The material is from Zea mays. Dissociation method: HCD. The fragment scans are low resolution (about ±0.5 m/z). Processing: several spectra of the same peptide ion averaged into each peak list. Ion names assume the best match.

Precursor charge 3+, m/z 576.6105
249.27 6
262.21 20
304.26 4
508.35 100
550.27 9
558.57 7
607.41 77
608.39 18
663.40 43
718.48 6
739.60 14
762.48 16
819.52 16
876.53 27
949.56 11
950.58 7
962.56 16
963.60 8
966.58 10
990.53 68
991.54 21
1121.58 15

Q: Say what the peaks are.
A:
y4 508.35
y5 607.41
y9 966.58
b5 663.40
b6 762.48
b7 819.52
b8 876.53
b9 990.53
b10 1121.58
y9-NH3 949.56
a2 249.27
a9 962.56
y5 iso1 608.39
y9-NH3 iso1 950.58
b9 iso1 991.54

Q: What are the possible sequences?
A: LYRDDVGGNMVDAFR (99%)

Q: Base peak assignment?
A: m/z 508.35 = y4; the last 4 residues (DAFR), charge 1+.

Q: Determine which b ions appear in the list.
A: b5, b6, b7, b8, b9 and b10.

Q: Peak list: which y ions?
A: y4, y5 and y9.